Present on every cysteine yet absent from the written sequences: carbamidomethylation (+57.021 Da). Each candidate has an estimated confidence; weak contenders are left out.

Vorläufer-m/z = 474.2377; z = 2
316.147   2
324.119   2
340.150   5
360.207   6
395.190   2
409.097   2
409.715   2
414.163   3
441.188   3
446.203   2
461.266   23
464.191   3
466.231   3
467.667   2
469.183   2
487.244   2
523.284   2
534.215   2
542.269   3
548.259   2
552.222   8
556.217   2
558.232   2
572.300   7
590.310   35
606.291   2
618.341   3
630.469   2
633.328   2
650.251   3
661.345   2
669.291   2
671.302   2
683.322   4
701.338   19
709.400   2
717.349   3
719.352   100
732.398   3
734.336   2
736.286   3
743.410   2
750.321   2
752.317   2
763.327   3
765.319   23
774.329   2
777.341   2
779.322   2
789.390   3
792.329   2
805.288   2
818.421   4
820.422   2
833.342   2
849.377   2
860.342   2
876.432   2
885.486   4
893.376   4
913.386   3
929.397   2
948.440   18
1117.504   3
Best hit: EVEETVNK
Confidence: strong
Mods: none; Intensity explained: 53%; Organism: Periconia digitata; Neutral mass: 946.461 Da; Residues the ladder does not order: T5-K8
Annotation:
b3-H2O	340.150
y7 2+	409.715
y4	461.266
y5-H2O	572.300
y5	590.310
y6-H2O	701.338
y6	719.352
y7	818.421

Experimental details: Organism(s): Periconia digitata. Conditions of this sample: strain: Y3 (CNCM I-4278); material: mycelium. For digestion, trypsin was used. The data come from timsTOF Pro.